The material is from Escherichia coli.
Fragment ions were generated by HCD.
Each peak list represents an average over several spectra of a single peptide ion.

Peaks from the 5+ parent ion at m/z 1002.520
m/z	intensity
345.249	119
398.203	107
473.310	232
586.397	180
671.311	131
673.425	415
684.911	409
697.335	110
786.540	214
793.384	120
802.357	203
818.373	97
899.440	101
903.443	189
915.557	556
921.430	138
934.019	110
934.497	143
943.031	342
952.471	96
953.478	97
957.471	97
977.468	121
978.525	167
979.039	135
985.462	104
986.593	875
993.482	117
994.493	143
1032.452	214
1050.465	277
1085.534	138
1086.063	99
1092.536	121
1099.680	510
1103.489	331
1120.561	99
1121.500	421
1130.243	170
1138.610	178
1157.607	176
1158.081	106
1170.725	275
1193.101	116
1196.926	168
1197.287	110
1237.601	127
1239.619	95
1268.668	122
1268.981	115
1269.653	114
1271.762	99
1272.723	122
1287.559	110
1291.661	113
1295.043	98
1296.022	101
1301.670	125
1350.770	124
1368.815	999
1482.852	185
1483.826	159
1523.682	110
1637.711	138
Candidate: TMLLTGTDN[+0.9840]IRDVIAFPKTTAAAC[+57.0215]LM[+15.9949]TEAPSFANPTALAELSIQVVK - 40%; or TM[+15.9949]LLTGTDNIRDVIAFPKTTAAAC[+57.0215]LMTEAPSFAN[+0.9840]PTALAELSIQVVK - 35%; or TM[+15.9949]LLTGTDN[+0.9840]IRDVIAFPKTTAAAC[+57.0215]LMTEAPSFANPTALAELSIQVVK - 15%
The fragments leave the site open.
From protein: Aspartate--tRNA ligase (aspS, P21889)
Species: Escherichia coli
Peak assignments (first sequence): {"345.249": "y3 +VVK", "473.310": "y4 +Q", "586.397": "y5 +I", "673.425": "y6 +S", "915.557": "y8 +EL", "986.593": "y9 +A", "1099.680": "y10 +L", "1170.725": "y11 +A", "1271.762": "y12 +T", "1368.815": "y13 +P", "684.911": "y13++", "1482.852": "y14 +N", "943.031": "y18++", "934.019": "y18-H2O++", "934.497": "y18-NH3++", "1157.607": "b22-H2O++"}